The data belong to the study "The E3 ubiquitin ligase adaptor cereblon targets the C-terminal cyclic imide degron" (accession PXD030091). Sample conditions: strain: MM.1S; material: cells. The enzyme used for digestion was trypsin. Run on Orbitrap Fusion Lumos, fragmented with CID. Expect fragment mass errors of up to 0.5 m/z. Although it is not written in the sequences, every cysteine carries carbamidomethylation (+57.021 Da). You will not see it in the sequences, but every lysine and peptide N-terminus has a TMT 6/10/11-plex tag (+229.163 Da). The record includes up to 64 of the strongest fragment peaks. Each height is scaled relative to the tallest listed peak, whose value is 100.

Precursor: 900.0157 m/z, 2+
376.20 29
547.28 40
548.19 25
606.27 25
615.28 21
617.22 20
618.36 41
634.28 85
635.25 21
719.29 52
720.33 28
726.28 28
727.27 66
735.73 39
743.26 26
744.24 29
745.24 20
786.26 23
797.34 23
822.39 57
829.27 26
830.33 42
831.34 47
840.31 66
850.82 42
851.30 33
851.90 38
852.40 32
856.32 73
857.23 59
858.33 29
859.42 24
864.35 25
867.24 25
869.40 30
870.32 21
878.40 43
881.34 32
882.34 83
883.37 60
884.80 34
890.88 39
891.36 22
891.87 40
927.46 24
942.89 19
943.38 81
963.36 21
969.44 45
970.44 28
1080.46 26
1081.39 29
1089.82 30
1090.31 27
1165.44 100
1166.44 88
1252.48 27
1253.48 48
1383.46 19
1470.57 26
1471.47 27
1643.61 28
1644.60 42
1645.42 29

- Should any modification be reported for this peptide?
  None.

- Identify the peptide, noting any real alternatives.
    VSMSPVLHTQNK - high

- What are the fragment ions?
  376.20 → y1
618.36 → y3
719.29 → y4
856.32 → y5
969.44 → y6
1165.44 → y8
1252.48 → y9
1470.57 → y11
735.73 → y11++
547.28 → b3
634.28 → b4
830.33 → b6
943.38 → b7
1080.46 → b8
617.22 → b4-NH3
606.27 → a4
890.88 → parent-H2O++
891.87 → parent-NH3++
635.25 → b4 isotope
720.33 → y4 isotope
970.44 → y6 isotope
1166.44 → y8 isotope
1471.47 → y11 isotope